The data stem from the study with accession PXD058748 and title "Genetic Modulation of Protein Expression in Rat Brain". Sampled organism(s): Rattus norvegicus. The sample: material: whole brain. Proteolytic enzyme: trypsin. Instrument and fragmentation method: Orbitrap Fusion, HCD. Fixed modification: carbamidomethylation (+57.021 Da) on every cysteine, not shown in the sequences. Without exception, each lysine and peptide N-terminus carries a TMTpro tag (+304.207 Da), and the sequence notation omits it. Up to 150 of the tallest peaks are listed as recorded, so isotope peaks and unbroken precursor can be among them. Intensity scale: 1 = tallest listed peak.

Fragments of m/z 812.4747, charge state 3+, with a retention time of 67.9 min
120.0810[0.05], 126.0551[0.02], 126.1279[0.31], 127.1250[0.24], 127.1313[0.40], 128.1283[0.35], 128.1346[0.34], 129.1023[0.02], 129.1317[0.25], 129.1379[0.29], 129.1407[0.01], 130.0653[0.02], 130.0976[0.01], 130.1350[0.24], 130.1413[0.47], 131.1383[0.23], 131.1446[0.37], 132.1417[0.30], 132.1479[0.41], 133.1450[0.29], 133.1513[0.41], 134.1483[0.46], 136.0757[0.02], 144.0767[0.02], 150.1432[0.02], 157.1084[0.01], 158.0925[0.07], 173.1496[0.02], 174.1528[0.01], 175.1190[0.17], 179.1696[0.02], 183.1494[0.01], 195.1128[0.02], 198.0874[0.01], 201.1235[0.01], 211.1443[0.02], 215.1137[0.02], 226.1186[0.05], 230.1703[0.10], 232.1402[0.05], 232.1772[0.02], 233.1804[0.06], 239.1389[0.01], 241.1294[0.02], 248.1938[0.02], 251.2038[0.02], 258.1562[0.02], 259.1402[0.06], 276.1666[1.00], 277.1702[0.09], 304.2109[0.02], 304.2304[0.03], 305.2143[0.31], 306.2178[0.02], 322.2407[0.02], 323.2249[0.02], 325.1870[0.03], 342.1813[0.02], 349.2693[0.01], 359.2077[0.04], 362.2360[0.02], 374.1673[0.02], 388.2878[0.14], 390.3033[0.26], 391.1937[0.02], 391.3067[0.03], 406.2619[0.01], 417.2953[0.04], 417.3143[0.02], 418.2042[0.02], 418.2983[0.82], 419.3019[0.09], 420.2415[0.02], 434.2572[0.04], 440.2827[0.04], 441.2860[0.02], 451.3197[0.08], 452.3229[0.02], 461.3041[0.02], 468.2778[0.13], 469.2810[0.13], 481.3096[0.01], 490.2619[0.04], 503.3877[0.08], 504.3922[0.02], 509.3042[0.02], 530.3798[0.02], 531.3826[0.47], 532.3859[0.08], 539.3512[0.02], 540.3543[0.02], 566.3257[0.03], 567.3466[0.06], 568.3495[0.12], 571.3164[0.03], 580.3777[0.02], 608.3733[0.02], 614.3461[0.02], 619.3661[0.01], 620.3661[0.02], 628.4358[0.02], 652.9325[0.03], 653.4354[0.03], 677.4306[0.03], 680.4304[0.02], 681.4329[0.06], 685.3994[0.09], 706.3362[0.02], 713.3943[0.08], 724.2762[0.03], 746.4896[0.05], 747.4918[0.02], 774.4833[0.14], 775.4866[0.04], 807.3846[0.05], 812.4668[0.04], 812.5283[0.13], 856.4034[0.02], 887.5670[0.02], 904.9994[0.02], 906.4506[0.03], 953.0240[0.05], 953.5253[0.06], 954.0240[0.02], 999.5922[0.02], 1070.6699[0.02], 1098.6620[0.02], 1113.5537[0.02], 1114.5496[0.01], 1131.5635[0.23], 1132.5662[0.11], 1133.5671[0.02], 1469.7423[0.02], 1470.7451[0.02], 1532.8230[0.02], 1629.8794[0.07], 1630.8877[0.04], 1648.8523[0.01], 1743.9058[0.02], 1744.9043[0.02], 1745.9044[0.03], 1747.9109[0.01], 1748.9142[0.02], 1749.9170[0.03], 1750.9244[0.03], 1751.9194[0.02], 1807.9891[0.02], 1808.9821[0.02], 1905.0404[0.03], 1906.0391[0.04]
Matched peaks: 175.12 is y1 +R | 276.17 is y2 +T | 391.19 is y3 +D | 490.26 is y4 +V | 706.34 is y6 +SE | 807.38 is y7 +T | 906.45 is y8 +V | 1131.56 is y10 +PQ | 1807.99 is y13 +PFK | 1905.04 is y14 +P | 953.02 is y14^2 | 418.30 is b1 +L | 531.38 is b2 +L | 628.44 is b3 +P | 652.93 is b6^2 +PFK | 157.11 is y1-H2O | 158.09 is y1-NH3 | 258.16 is y2-H2O | 259.14 is y2-NH3 | 374.17 is y3-NH3 | 1113.55 is y10-H2O | 390.30 is a1 | 503.39 is a2 | 183.15 is internal LP-CO | 195.11 is internal PP | 201.12 is internal VT | 211.14 is internal LP | 226.12 is internal PQ | 325.19 is internal PQV | 342.18 is internal PPF | 580.38 is internal FK | 677.43 is internal PFK | 774.48 is internal PPFK | 999.59 is internal PPFKPQ | 120.08 is immonium F | 305.21 is whole tag | 126.13 is reporter ion | 127.13 is reporter ion | 127.13 is reporter ion | 128.13 is reporter ion | 128.13 is reporter ion | 129.13 is reporter ion | 129.14 is reporter ion | 129.14 is reporter ion | 130.14 is reporter ion | 130.14 is reporter ion | 131.14 is reporter ion | 131.14 is reporter ion | 132.14 is reporter ion | 132.15 is reporter ion | 133.15 is reporter ion | 133.15 is reporter ion | 134.15 is reporter ion | 277.17 is y2+i | 306.22 is whole tag+i | 391.31 is a1+i | 419.30 is b1+i | 504.39 is a2+i | 532.39 is b2+i | 653.44 is b6^2+i | 775.49 is internal PPFK+i | 953.53 is y14^2+i | 954.02 is y14^2+2i | 1114.55 is y10-H2O+i | 1132.57 is y10+i | 1133.57 is y10+2i | 1808.98 is y13+i | 1906.04 is y14+i
First choice: LLPPFKPQVTSEVDTR
Confidence: high, 99%
Could also be: none in contention
Modifications: only the fixed ones | Molecular formula: C99[13C]14H185N23[15N]4O31 | Monoisotopic mass: 2434.4081 Da | Error: -2.4 ppm | Intensity explained: 79% | Protein match: RAC-beta serine/threonine-protein kinase (Akt2, P47197) | Protein's organism: Rattus norvegicus | Measured neutral mass: 2434.402 Da | Residues the ladder does not order: P4-K6, P7-Q8, S11-E12